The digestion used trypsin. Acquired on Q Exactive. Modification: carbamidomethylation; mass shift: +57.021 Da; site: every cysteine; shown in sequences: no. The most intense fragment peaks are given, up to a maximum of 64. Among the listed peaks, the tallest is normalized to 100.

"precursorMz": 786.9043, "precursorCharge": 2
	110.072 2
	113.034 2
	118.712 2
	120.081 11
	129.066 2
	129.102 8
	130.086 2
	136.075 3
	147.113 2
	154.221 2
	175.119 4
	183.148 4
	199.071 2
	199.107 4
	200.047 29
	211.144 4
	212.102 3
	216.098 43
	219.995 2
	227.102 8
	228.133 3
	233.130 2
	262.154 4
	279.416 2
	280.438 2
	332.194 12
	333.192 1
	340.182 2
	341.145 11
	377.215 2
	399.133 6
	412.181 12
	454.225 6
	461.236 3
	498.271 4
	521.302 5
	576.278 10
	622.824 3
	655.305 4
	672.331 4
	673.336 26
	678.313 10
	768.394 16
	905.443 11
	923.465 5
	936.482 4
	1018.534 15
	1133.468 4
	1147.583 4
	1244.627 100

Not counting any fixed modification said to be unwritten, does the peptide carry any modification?
No, none.

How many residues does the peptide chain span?
It contains 13 residues.

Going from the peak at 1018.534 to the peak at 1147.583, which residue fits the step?
The difference is 129.049, which corresponds to glutamate (E), residue mass 129.043.

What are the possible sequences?
  TNIPELNLWTESR [near certain]

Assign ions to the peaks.
1244.627,y10
216.098,b2
1018.534,y8
905.443,y7
678.313,y5
227.102,internal PE
211.144,internal IP
183.148,internal IP-28
199.107,internal PE-28
262.154,y2
1147.583,y9
175.119,y1
228.133,internal NI
622.824,y10^2
199.071,b2-17

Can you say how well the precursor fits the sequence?
The error is -0.2 ppm relative to the theoretical m/z of 786.9045.